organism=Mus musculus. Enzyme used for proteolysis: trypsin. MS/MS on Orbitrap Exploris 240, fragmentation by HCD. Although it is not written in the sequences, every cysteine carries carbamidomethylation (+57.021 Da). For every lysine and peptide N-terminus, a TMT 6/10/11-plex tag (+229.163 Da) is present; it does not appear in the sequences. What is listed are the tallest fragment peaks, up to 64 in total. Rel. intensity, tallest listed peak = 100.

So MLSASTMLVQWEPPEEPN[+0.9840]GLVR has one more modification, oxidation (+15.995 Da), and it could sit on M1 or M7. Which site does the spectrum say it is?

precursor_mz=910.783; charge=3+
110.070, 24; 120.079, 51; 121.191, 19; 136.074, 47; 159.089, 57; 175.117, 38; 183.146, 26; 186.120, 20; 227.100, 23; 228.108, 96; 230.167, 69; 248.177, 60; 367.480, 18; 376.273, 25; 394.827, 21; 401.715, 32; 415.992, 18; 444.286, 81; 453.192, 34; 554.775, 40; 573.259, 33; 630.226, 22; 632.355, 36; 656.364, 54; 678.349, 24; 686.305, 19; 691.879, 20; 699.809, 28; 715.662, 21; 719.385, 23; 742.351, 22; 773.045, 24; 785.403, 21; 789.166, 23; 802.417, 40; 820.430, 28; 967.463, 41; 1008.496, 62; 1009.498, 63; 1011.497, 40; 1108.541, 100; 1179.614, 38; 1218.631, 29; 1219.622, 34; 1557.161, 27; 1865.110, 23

The modification lies on M7, hence MLSASTM[+15.9949]LVQWEPPEEPN[+0.9840]GLVR. b4 at 632.355, b5 at 719.385 and b6 at 820.430: consistent with M7, not with M1.

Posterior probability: 98%
Fragment annotation: 159.089 (Imm-W) | 175.117 (y1) | 230.167 (intact tag) | 444.286 (y4) | 453.192 (EPPE internal) | 554.775 (y10++) | 632.355 (b4) | 656.364 (y6) | 719.385 (b5) | 785.403 (y7) | 802.417 (b6-H2O) | 820.430 (b6) | 967.463 (b7) | 1011.497 (y9) | 1108.541 (y10) | 1179.614 (b9)